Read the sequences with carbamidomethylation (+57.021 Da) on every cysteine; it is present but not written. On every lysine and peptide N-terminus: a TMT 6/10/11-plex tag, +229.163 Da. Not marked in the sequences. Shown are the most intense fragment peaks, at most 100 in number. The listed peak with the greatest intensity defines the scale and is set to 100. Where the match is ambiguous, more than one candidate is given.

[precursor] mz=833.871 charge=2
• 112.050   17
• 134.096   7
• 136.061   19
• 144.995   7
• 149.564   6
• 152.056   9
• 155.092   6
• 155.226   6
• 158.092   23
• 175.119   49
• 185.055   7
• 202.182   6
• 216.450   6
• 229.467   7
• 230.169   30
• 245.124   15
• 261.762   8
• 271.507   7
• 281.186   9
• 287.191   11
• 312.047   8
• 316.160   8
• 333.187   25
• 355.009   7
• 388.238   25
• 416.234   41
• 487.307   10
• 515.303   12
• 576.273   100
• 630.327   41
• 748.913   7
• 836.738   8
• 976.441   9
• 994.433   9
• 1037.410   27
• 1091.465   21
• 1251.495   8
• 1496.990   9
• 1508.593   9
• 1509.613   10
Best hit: GEVDSN(deam)GSDGGEASR
Certainty: 0.75
Measured neutral mass: 1665.727 Da
Labelled peaks: 158.092 (y1-NH3+), 175.119 (y1+), 230.169 (tag ion), 245.124 (y2-NH3+), 287.191 (b1+), 316.160 (y3-NH3+), 333.187 (y3+), 388.238 (a2+), 416.234 (b2+), 487.307 (a3+), 515.303 (b3+), 576.273 (y6+), 630.327 (b4+), 976.441 (b8+), 1037.410 (y11+), 1091.465 (b9+), 1251.495 (y13+)

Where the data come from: The biological material was derived from Homo sapiens. The sample: strain: MIA PaCa-2; material: cells. Digestion enzyme: trypsin. Mass spectrometer used: Q Exactive.